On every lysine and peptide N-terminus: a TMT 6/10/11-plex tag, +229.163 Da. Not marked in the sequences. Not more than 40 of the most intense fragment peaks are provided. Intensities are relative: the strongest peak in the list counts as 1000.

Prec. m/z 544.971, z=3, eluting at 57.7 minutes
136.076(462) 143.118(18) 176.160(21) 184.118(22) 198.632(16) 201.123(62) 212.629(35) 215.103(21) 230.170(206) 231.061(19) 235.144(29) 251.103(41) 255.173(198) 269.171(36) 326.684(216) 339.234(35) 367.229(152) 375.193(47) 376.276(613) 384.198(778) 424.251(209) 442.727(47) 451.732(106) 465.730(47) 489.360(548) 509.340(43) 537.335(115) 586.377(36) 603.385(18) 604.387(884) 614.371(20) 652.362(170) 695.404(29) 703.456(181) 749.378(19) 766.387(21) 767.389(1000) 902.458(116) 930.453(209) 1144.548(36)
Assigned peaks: 376.276 y(1)+ +K; 489.360 y(2)+ +I; 604.387 y(3)+ +D; 703.456 y(4)+ +V; 367.229 b(1)+ +H; 184.118 b(1)++; 424.251 b(2)+ +G; 212.629 b(2)++; 537.335 b(3)+ +I; 269.171 b(3)++; 652.362 b(4)+ +D; 326.684 b(4)++; 767.389 b(5)+ +D; 384.198 b(5)++; 930.453 b(6)+ +Y; 465.730 b(6)++; 1144.548 b(8)+ +VD; 586.377 y(3)-H2O+; 749.378 b(5)-H2O+; 375.193 b(5)-H2O++; 339.234 a(1)+; 509.340 a(3)+; 902.458 a(6)+; 215.103 internal VD; 231.061 internal DD; 136.076 imm(Y); 230.170 tag ion
Top candidate: HGIDDYVDIK 0.99
Modifications: only the fixed ones; Chemical formula: C68[13C]8H119N15[15N]2O22; Monoisotopic mass: 1631.8925 Da; Cleavages seen: 9 of 9; Neutral mass: 1631.891 Da; Order not fixed by the main ion series: none

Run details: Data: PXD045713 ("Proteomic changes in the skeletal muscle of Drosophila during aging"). Origin (species): Drosophila melanogaster. Experimental condition: run type: fraction series; strain: w1118; material: thorax (skeletal muscle), male; mixed conditions: age 1 week and 8 weeks; fraction: 9. The peptides come from proteins digested with trypsin. The instrument was Orbitrap Fusion, and the fragmentation method was HCD.